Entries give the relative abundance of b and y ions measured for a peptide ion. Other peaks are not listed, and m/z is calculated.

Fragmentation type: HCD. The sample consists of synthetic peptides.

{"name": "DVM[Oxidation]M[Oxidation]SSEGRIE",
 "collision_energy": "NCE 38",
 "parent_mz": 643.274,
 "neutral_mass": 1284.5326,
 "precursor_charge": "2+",
 "peak_list": [[148.060, 13, "y1"], [215.103, 46, "b2"], [261.145, 10, "y2"], [362.138, 47, "b3"], [417.246, 6, "y3"], [462.708, 6, "y8^2+"], [474.267, 69, "y4"], [509.173, 2, "b4"], [536.226, 4, "y9^2+"], [603.310, 27, "y5"], [690.342, 64, "y6"], [777.374, 100, "y7"], [924.409, 19, "y8"], [1071.445, 2, "y9"]]}

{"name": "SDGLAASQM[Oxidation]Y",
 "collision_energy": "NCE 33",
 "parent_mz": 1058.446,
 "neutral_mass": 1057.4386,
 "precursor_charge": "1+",
 "peak_list": [[182.081, 8, "y1"], [260.088, 23, "b3"], [329.117, 100, "y2"], [373.172, 14, "b4"], [444.209, 23, "b5"], [457.175, 20, "y3"], [515.246, 21, "b6"], [544.207, 18, "y4"], [602.278, 7, "b7"], [615.244, 9, "y5"], [686.281, 6, "y6"], [730.337, 6, "b8"], [877.372, 5, "b9"]]}

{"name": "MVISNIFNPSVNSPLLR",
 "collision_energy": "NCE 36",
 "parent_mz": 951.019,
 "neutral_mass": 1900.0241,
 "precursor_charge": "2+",
 "peak_list": [[175.119, 15, "y1"], [231.116, 37, "b2"], [288.203, 2, "y2"], [344.200, 11, "b3"], [431.232, 4, "b4"], [498.340, 13, "y4"], [545.275, 6, "b5"], [585.372, 8, "y5"], [658.359, 7, "b6"], [699.415, 15, "y6"], [798.483, 6, "y7"], [885.515, 9, "y8"], [982.568, 100, "y9"], [1096.611, 37, "y10"], [1243.679, 59, "y11"], [1356.763, 8, "y12"], [1470.806, 5, "y13"], [1557.838, 8, "y14"]]}

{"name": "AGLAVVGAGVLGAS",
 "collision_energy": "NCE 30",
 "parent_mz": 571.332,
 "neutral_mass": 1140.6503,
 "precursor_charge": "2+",
 "peak_list": [[106.050, 53, "y1"], [129.066, 28, "b2"], [177.087, 33, "y2"], [234.108, 18, "y3"], [242.150, 73, "b3"], [313.187, 89, "b4"], [347.193, 41, "y4"], [412.255, 100, "b5"], [446.261, 5, "y5"], [503.282, 22, "y6"], [511.324, 39, "b6"], [568.345, 18, "b7"], [574.320, 6, "y7"], [631.341, 47, "y8"], [639.382, 18, "b8"], [696.404, 41, "b9"], [730.409, 59, "y9"], [795.472, 65, "b10"], [829.478, 13, "y10"], [900.515, 7, "y11"], [908.556, 17, "b11"], [965.578, 43, "b12"], [1036.615, 6, "b13"]]}

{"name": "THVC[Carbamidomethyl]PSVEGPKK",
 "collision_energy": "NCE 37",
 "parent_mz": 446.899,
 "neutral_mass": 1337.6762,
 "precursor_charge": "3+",
 "peak_list": [[147.113, 11, "y1"], [186.634, 2, "y3^2+"], [215.145, 7, "y4^2+"], [239.114, 87, "b2"], [249.610, 3, "b4^2+"], [275.208, 10, "y2"], [298.136, 2, "b5^2+"], [338.182, 79, "b3"], [341.652, 10, "b6^2+"], [372.261, 24, "y3"], [421.243, 4, "y8^2+"], [429.282, 64, "y4"], [498.213, 100, "b4"], [501.258, 1, "y9^2+"], [558.325, 46, "y5"], [657.393, 23, "y6"], [682.298, 16, "b6"], [744.425, 14, "y7"], [781.366, 2, "b7"], [841.478, 14, "y8"]]}

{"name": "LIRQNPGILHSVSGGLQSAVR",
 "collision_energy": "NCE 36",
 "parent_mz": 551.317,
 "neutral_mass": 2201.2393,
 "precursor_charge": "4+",
 "peak_list": [[175.119, 42, "y1"], [227.175, 5, "b2"], [274.187, 17, "y2"], [345.224, 23, "y3"], [390.230, 4, "b7^2+"], [432.257, 100, "y4"], [446.772, 7, "b8^2+"], [503.314, 4, "b9^2+"], [511.335, 5, "b4"], [560.315, 55, "y5"], [571.843, 27, "b10^2+"], [615.359, 43, "b11^2+"], [625.378, 25, "b5"], [664.893, 11, "b12^2+"], [708.410, 10, "b13^2+"], [712.404, 5, "y14^2+"], [736.920, 7, "b14^2+"], [765.431, 63, "b15^2+"], [779.452, 12, "b7"], [787.442, 6, "y8"], [874.474, 9, "y9"], [892.536, 18, "b8"], [1005.620, 33, "b9"], [1142.679, 5, "b10"]]}

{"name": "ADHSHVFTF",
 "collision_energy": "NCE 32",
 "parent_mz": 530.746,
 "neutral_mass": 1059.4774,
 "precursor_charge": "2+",
 "peak_list": [[166.086, 100, "y1"], [267.134, 85, "y2"], [274.614, 11, "b5^2+"], [324.148, 32, "b6^2+"], [397.683, 29, "b7^2+"], [411.162, 13, "b4"], [448.206, 19, "b8^2+"], [495.227, 6, "y8^2+"], [548.221, 85, "b5"], [647.290, 94, "b6"], [794.358, 34, "b7"]]}

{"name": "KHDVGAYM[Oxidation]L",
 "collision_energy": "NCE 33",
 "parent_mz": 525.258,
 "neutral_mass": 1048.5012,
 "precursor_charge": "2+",
 "peak_list": [[132.102, 11, "y1"], [266.161, 20, "b2"], [279.137, 42, "y2"], [304.661, 4, "b6^2+"], [381.188, 12, "b3"], [386.193, 36, "b7^2+"], [442.201, 12, "y3"], [459.711, 22, "b8^2+"], [480.257, 7, "b4"], [537.278, 5, "b5"], [570.259, 3, "y5"], [608.315, 46, "b6"], [669.328, 4, "y6"], [771.378, 100, "b7"], [918.414, 15, "b8"]]}

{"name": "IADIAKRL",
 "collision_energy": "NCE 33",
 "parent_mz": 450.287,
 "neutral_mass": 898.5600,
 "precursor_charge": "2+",
 "peak_list": [[185.128, 25, "b2"], [244.171, 3, "y4^2+"], [288.203, 5, "y2"], [300.155, 31, "b3"], [300.713, 14, "y5^2+"], [358.227, 25, "y6^2+"], [384.740, 2, "b7^2+"], [393.745, 53, "y7^2+"], [413.239, 1, "b4"], [416.298, 16, "y3"], [487.335, 74, "y4"], [600.419, 52, "y5"], [715.446, 100, "y6"], [768.473, 2, "b7"], [786.483, 81, "y7"]]}

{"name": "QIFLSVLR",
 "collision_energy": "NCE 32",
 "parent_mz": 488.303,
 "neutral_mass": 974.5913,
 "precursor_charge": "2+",
 "peak_list": [[175.119, 13, "y1"], [242.150, 9, "b2"], [288.203, 7, "y2"], [367.732, 2, "y6^2+"], [387.271, 9, "y3"], [389.218, 3, "b3"], [474.303, 80, "y4"], [587.388, 41, "y5"], [734.456, 100, "y6"], [847.540, 6, "y7"]]}

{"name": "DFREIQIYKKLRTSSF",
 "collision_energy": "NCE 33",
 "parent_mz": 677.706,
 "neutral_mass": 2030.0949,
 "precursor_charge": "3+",
 "peak_list": [[166.086, 38, "y1"], [253.118, 9, "y2"], [263.103, 5, "b2"], [274.627, 2, "b4^2+"], [331.169, 4, "b5^2+"], [395.198, 15, "b6^2+"], [419.204, 6, "b3"], [419.743, 6, "y7^2+"], [483.790, 17, "y8^2+"], [548.246, 17, "b4"], [565.322, 11, "y9^2+"], [597.299, 16, "y5"], [621.864, 4, "y10^2+"], [661.330, 42, "b5"], [710.383, 57, "y6"], [717.909, 2, "b11^2+"], [789.389, 81, "b6"], [806.956, 2, "y13^2+"], [838.478, 100, "y7"], [902.473, 43, "b7"], [966.573, 57, "y8"], [1065.536, 17, "b8"], [1129.636, 35, "y9"], [1193.631, 5, "b9"], [1242.720, 5, "y10"]]}

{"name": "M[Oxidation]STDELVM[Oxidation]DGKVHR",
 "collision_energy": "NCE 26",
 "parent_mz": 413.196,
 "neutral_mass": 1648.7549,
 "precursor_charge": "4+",
 "peak_list": [[175.119, 22, "y1"], [235.075, 9, "b2"], [286.813, 3, "y7^3+"], [298.685, 12, "y5^2+"], [312.178, 10, "y2"], [319.836, 14, "y8^3+"], [336.122, 2, "b3"], [356.198, 16, "y6^2+"], [357.531, 6, "y9^3+"], [411.246, 13, "y3"], [429.716, 100, "y7^2+"], [451.149, 18, "b4"], [479.250, 94, "y8^2+"], [535.792, 17, "y9^2+"], [580.192, 30, "b5"], [596.363, 11, "y5"], [657.827, 3, "y11^2+"], [693.276, 7, "b6"], [711.390, 13, "y6"], [858.425, 2, "y7"]]}

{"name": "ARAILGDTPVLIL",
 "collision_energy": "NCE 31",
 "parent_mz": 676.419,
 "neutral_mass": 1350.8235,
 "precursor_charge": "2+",
 "peak_list": [[132.102, 2, "y1"], [245.186, 36, "y2"], [358.270, 3, "y3"], [399.727, 8, "b8^2+"], [412.267, 2, "b4"], [448.253, 31, "b9^2+"], [497.788, 36, "b10^2+"], [525.351, 7, "b5"], [554.330, 28, "b11^2+"], [610.872, 5, "b12^2+"], [697.399, 16, "b7"], [798.447, 34, "b8"], [994.568, 89, "b10"], [1107.652, 100, "b11"], [1220.736, 3, "b12"]]}

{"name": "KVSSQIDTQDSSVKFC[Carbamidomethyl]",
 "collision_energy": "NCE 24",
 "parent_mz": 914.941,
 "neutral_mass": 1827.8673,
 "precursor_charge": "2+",
 "peak_list": [[326.117, 30, "y2"], [454.212, 40, "y3"], [643.377, 20, "b6"], [727.344, 20, "y6"], [752.386, 10, "b14^2+"], [758.404, 20, "b7"], [825.920, 100, "b15^2+"], [1071.478, 20, "y9"], [1102.537, 20, "b10"], [1186.505, 20, "y10"], [1375.670, 40, "b13"], [1503.765, 10, "b14"], [1601.711, 10, "y14"]]}